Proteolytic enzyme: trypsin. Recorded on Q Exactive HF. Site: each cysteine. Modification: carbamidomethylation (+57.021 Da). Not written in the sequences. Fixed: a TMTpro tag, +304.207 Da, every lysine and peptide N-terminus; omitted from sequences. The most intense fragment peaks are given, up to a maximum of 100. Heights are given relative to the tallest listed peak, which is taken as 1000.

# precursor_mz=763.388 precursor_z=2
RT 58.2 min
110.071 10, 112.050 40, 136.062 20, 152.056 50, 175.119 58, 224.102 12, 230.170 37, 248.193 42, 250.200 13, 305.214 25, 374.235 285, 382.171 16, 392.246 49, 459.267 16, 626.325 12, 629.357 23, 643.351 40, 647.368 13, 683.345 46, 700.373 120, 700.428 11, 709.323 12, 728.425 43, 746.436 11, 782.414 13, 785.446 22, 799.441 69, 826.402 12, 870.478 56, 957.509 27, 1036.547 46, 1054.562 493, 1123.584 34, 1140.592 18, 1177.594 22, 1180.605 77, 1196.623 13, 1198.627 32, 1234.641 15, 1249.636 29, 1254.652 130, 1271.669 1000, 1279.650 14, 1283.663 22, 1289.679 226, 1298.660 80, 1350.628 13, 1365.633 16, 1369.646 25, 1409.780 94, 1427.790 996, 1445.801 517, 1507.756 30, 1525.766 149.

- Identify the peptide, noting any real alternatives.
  {"S(+79.97)PSAVGPSGGGLR": "confident, 99%"}

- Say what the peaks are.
  175.119  y1
305.214  intact tag
459.267  y5
626.325  y7-NH3
629.357  b4-H3PO4
643.351  y7
683.345  y8-NH3
700.373  y8
709.323  b4-H2O
728.425  b5-H3PO4
782.414  y9-NH3
785.446  b6-H3PO4
799.441  y9
826.402  b5
870.478  y10
957.509  y11
1036.547  y12-H2O
1054.562  y12
1140.592  b11-H3PO4
1525.766  prec

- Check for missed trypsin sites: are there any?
  No.

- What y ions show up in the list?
  y1, y5, y7, y8, y9, y10, y11 and y12.

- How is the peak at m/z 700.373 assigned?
  m/z 700.373 is assigned as y8, that is, the last 8 residues (GPSGGGLR), charge 1+.